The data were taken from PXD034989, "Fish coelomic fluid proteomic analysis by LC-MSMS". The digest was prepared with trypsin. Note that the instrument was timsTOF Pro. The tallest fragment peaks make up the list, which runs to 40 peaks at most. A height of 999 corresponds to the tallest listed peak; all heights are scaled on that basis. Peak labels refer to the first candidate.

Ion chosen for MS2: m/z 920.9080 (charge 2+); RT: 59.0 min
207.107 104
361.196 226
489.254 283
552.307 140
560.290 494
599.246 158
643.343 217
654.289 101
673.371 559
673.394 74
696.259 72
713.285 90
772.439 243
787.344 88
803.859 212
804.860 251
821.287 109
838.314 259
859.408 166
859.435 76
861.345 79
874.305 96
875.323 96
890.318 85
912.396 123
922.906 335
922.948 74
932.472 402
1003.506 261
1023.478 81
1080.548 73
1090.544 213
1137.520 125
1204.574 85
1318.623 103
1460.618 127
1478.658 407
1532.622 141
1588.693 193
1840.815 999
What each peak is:
m/z 361.196: y2
m/z 489.254: y3
m/z 560.290: y4
m/z 673.371: y5
m/z 772.439: y6
m/z 932.472: y7
m/z 1003.506: y8
m/z 1090.544: y9
m/z 1204.574: y10
m/z 1318.623: y11
m/z 1478.658: y12
m/z 803.859: y13 2+
m/z 838.314: b7
m/z 1588.693: y13-H2O
m/z 821.287: b7-NH3
m/z 912.396: parent-NH3 2+
m/z 1840.815: parent
Rank 1: SFQC(cam)NNSAC(cam)VLAQWR
Confidence: very strong, 99%
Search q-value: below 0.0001
Order not fixed by the main ion series: S1-F2, W14-R15